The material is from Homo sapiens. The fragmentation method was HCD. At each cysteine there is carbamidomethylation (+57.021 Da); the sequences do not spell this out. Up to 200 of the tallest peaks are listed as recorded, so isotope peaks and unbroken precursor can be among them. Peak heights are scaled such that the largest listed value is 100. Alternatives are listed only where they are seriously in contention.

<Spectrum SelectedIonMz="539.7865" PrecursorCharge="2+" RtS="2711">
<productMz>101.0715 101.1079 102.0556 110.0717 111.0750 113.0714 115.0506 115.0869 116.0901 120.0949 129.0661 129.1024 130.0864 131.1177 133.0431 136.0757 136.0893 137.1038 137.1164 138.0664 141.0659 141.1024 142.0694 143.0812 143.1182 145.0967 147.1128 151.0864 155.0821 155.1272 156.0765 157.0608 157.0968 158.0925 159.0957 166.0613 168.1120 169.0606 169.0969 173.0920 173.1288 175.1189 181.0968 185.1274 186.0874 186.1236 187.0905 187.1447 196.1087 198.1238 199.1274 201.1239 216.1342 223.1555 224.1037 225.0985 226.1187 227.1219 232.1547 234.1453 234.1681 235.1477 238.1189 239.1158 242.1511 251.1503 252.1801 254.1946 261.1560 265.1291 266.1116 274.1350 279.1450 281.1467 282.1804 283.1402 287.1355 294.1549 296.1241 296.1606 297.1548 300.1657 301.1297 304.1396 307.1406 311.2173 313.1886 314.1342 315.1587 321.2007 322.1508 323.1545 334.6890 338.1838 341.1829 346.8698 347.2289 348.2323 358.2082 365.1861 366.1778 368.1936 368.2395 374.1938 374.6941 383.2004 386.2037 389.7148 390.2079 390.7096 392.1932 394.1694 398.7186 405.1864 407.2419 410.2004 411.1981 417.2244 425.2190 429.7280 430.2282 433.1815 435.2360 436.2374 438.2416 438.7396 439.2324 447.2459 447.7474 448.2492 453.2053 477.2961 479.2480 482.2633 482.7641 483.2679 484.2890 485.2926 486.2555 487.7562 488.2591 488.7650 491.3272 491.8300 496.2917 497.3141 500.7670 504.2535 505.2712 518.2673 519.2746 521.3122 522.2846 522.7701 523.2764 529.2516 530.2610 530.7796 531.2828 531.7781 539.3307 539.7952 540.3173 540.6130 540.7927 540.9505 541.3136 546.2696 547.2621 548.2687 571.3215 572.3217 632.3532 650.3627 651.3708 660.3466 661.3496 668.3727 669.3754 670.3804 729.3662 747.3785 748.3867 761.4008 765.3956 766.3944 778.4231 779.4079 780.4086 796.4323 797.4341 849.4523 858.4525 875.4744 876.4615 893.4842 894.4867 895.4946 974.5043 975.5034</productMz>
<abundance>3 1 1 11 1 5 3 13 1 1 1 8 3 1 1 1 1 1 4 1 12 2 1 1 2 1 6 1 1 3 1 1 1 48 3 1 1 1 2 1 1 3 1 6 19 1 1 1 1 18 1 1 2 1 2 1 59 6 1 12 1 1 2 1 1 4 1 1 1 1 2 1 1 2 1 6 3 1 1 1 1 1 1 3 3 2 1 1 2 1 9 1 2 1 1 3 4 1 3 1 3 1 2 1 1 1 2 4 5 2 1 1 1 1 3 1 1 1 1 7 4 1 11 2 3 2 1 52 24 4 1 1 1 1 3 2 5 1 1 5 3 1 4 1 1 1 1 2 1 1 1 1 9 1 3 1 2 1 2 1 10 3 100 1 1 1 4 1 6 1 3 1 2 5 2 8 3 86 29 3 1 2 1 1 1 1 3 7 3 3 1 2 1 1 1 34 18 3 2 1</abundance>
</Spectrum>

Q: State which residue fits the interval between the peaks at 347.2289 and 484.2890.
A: Delta = 137.0601; match: histidine (H) (residue mass 137.0589).

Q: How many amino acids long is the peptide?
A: The peptide is 10 residues long.

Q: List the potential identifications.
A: NAPQPSHISK (firm, 99%)

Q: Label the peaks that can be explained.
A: 147.1128 y1; 234.1453 y2; 347.2289 y3; 484.2890 y4; 571.3215 y5; 668.3727 y6; 334.6890 y6++; 796.4323 y7; 398.7186 y7++; 893.4842 y8; 447.2459 y8++; 482.7641 y9++; 186.0874 b2; 283.1402 b3; 411.1981 b4; 129.1024 y1-H2O; 130.0864 y1-NH3; 216.1342 y2-H2O; 650.3627 y6-H2O; 778.4231 y7-H2O; 779.4079 y7-NH3; 389.7148 y7-H2O++; 390.2079 y7-NH3++; 875.4744 y8-H2O; 876.4615 y8-NH3; 438.2416 y8-H2O++; 169.0606 b2-NH3; 265.1291 b3-H2O; 266.1116 b3-NH3; 394.1694 b4-NH3; 158.0925 a2; 530.7796 parent-H2O++; 141.1024 internal-AP-CO; 169.0969 internal-AP; 173.1288 internal-IS-CO; 198.1238 internal-PQ-CO; 201.1239 internal-IS; 223.1555 internal-HI-CO; 225.0985 internal-SH; 226.1187 internal-PQ; 251.1503 internal-HI; 297.1548 internal-APQ; 304.1396 internal-PSH-H2O; 322.1508 internal-PSH; 338.1838 internal-SHI; 410.2004 internal-PQPS; 435.2360 internal-PSHI; 547.2621 internal-PQPSH; 660.3466 internal-PQPSHI; 101.0715 imm(Q); 101.1079 imm(K); 110.0717 imm(H); 111.0750 imm(H) M+1; 159.0957 a2 M+1; 187.0905 b2 M+1; 199.1274 internal-PQ-CO M+1; 227.1219 internal-PQ M+1; 235.1477 y2 M+1; 323.1545 internal-PSH M+1; 348.2323 y3 M+1; 390.7096 y7-NH3++ M+1; 436.2374 internal-PSHI M+1; 438.7396 y8-H2O++ M+1; 447.7474 y8++ M+1; 448.2492 y8++ M+2; 483.2679 y9++ M+1; 485.2926 y4 M+1; 548.2687 internal-PQPSH M+1; 572.3217 y5 M+1; 651.3708 y6-H2O M+1; 661.3496 internal-PQPSHI M+1; 669.3754 y6 M+1; 670.3804 y6 M+2; 780.4086 y7-NH3 M+1; 797.4341 y7 M+1; 894.4867 y8 M+1; 895.4946 y8 M+2

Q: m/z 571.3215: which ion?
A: m/z 571.3215 represents y5, namely the last 5 residues (SHISK), charge 1+.

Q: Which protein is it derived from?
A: Fibronectin (FN1, P02751), residues 631 to 640.

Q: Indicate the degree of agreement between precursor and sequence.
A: Error +1.6 ppm vs. calculated m/z 539.7856.

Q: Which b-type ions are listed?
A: b2, b3 and b4.